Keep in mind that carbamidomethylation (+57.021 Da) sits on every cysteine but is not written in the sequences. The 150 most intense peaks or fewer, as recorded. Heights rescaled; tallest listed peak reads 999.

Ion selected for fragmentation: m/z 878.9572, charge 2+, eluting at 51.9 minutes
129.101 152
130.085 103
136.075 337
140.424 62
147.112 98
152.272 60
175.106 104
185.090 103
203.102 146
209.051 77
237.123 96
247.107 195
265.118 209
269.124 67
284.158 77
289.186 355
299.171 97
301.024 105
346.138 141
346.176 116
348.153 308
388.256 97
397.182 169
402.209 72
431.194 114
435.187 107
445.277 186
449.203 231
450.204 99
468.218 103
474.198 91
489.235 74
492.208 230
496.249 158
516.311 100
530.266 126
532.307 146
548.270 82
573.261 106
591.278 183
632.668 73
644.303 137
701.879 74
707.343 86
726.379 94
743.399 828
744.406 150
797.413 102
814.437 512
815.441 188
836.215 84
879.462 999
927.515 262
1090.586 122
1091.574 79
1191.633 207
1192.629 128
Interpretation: TTYTVTYIAPNGQVTK
Confidence: 0.99
Mods: none | Error: -2.5 ppm | Matched intensity: 56% | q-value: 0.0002 | Taxon: Nitrospira moscoviensis | Measured neutral mass: 1755.900 Da | Order not shown by the fragments: Y3-V5, P10-N11, G12-T15
Fragment ions:
| m/z | ion |
|---|---|
| 147.112 | y1 |
| 532.307 | y5 |
| 743.399 | y7 |
| 814.437 | y8 |
| 927.515 | y9 |
| 1090.586 | y10 |
| 1191.633 | y11 |
| 203.102 | b2 |
| 129.101 | y1-18 |
| 130.085 | y1-17 |
| 726.379 | y7-17 |
| 797.413 | y8-17 |
| 185.090 | b2-18 |
| 348.153 | b3-18 |
| 449.203 | b4-18 |
| 548.270 | b5-18 |
| 175.106 | a2 |
| 237.123 | int. TY-28 |
| 247.107 | int. TY-18 |
| 265.118 | int. TY |
| 269.124 | int. PNG |
| 397.182 | int. PNGQ |
| 496.249 | int. PNGQV |
| 136.075 | imm(Y) |
| 450.204 | b4-18 13C |
| 744.406 | y7 13C |
| 815.441 | y8 13C |
| 1192.629 | y11 13C |

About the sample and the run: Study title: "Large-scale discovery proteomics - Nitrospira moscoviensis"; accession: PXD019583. Sample from Nitrospira moscoviensis. Sample conditions: run type: fraction series; strain: M-1; genome: NZ_CP011801.1; material: cells; medium: NOB mineral salts medium with nitrite; setting: membrane bioreactor, steady state; extract: soluble protein fraction, high pH reversed-phase fractionated; fraction: high pH fraction 3. Digestion protease: trypsin. The data come from Q Exactive.